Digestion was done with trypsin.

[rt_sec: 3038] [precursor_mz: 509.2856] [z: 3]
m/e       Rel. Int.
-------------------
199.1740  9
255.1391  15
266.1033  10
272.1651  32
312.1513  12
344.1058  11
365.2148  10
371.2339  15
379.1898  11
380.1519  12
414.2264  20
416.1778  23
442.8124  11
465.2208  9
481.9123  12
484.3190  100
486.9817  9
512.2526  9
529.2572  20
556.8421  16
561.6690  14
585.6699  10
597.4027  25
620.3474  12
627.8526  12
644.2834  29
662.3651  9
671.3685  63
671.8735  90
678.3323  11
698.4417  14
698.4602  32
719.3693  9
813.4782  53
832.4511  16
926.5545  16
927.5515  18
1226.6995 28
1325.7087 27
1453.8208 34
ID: AIDDGKLDTILVPR
Chance of being right: 0.99
Could also be: none found
Calculated mass: 1524.8512 Da; Precursor error: -10.6 ppm; Bonds covered: 9 of 13; Neutral mass: 1524.835 Da; Residues whose order the peaks leave open: A1-I2, D4-K6, P13-R14
Peak assignments: y2 (272.1651), y3 (371.2339), y4 (484.3190), y5 (597.4027), y6 (698.4602), y7 (813.4782), y8 (926.5545), y11 (1226.6995), y12^2 (671.3685), b9^2 (465.2208), b12^2 (627.8526), y2-NH3 (255.1391), y12-H2O^2 (662.3651), y12^2 isotope (671.8735), y8 isotope (927.5515)